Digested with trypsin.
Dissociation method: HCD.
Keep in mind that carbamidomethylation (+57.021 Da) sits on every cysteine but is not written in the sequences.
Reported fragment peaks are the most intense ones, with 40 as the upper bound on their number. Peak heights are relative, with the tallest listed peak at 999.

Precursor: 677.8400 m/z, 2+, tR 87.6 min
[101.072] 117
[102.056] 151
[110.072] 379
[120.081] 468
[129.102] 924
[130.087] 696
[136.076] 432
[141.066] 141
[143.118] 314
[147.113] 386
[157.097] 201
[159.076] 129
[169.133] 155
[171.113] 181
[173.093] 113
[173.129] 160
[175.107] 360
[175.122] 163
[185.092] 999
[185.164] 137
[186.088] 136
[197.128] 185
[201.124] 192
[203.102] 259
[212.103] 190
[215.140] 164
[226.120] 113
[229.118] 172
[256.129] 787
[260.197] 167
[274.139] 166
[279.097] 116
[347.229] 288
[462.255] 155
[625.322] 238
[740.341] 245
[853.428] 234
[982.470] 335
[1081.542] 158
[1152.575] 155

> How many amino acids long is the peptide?
It has 12 residues.

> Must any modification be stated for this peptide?
No, there is none to report.

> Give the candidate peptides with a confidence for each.
TTAVEIDYDSLK (confident)

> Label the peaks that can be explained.
102.056 [immonium E] | 129.102 [y1-H2O] | 130.087 [y1-NH3] | 136.076 [immonium Y] | 143.118 [internal AV-CO] | 147.113 [y1] | 171.113 [internal AV] | 173.093 [internal TA] | 173.129 [internal SL-CO] | 175.107 [a2] | 185.092 [b2-H2O] | 201.124 [internal SL] | 203.102 [b2] | 229.118 [internal VE] | 256.129 [b3-H2O] | 260.197 [y2] | 274.139 [b3] | 279.097 [internal DY] | 347.229 [y3] | 462.255 [y4] | 625.322 [y5] | 740.341 [y6] | 853.428 [y7] | 982.470 [y8] | 1081.542 [y9] | 1152.575 [y10]